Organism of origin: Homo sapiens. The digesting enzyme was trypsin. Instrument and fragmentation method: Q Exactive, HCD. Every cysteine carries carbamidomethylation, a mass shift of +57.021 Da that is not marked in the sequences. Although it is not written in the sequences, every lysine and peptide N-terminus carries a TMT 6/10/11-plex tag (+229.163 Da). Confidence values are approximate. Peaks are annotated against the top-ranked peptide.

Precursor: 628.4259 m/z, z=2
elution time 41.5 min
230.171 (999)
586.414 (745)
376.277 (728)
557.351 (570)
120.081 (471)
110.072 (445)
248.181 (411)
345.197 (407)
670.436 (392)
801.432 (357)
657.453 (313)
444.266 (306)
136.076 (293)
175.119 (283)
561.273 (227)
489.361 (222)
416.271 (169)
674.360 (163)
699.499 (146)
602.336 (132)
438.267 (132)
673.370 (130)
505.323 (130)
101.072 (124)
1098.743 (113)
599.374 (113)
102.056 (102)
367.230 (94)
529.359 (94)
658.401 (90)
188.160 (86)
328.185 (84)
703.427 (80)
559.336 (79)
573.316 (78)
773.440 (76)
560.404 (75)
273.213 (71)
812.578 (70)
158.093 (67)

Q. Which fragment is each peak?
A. 376.277 = y1 | 489.361 = y2 | 586.414 = y3 | 699.499 = y4 | 812.578 = y5 | 345.197 = b1 | 444.266 = b2 | 557.351 = b3 | 670.436 = b4 | 416.271 = a2 | 529.359 = a3 | 230.171 = intact tag

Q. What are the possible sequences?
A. DVLLPLK (confident, 99%)